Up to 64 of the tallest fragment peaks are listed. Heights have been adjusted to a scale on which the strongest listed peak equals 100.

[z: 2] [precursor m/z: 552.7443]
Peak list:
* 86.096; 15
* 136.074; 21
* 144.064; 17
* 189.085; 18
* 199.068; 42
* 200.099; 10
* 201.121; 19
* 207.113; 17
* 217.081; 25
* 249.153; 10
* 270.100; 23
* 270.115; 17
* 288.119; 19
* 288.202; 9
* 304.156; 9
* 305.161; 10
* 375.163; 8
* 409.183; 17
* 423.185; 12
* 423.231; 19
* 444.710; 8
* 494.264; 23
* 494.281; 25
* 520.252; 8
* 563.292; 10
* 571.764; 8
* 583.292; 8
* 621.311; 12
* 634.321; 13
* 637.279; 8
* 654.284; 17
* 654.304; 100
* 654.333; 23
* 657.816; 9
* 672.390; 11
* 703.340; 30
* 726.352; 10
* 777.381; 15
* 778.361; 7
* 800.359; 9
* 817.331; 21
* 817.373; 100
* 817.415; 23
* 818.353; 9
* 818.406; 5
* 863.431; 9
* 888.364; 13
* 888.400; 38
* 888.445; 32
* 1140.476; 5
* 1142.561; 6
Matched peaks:
654.304	y5
817.373	y6
199.068	b2-18
888.400	y7
217.081	b2
494.264	y4
136.074	immonium Y
288.119	b3
423.231	y3
189.085	a2
409.183	y6^2
305.161	y2-17
444.710	y7^2
637.279	y5-17
Best candidate: DTAYC[+57.0215]ATFR [confident]
Modified residues: carbamidomethylation on C5 | Calculated mass: 1103.4706 Da | Explained intensity: 47% | Backbone bonds with an ion: 5 of 8 | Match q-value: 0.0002

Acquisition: Sample: Homo sapiens. Sample details: material: induced pluripotent stem cells; strain: 32R1-P32. enzyme=trypsin. MS instrument: TripleTOF 5600.